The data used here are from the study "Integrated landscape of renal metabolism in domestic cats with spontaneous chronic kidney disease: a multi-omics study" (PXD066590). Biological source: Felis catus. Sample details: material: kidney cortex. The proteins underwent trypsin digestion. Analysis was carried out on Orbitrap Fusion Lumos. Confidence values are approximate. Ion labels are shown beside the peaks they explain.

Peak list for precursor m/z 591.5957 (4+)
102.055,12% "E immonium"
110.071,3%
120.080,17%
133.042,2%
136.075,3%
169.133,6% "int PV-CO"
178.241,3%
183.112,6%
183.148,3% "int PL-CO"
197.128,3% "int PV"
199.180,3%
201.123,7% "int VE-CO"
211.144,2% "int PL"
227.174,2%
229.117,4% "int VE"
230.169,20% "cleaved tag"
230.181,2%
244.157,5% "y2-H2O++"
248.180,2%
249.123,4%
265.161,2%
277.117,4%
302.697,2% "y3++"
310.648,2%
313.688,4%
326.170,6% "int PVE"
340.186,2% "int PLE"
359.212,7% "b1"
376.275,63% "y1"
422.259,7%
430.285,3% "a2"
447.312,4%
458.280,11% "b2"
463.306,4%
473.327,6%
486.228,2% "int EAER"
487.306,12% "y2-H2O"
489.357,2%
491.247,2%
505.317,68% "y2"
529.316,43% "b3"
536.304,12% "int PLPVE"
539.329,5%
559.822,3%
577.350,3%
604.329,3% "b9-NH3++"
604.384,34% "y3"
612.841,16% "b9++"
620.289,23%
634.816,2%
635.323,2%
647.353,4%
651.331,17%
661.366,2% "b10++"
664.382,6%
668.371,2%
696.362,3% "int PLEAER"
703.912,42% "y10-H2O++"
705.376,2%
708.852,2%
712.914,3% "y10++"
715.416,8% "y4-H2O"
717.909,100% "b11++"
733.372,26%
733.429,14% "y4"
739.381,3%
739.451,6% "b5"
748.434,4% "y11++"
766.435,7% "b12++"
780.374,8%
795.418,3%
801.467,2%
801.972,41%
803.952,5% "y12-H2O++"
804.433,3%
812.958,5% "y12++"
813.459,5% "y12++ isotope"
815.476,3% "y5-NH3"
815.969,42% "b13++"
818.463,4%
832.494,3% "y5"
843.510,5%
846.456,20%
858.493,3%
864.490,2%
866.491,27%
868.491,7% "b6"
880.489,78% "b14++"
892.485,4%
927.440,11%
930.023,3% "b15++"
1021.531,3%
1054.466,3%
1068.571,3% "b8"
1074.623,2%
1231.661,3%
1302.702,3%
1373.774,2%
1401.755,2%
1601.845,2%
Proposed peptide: [+229.1629]-EVAPLEAERPLPVEVEK[+229.1629] (confident)
Molecular formula: C101[13C]8H181N23[15N]2O32 | Theoretical neutral mass: 2362.3514 Da | Share of listed intensity explained: 67% | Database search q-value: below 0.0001 | Species: Felis catus | Neutral mass: 2362.354 Da | Order not fixed by the main ion series: P4-L5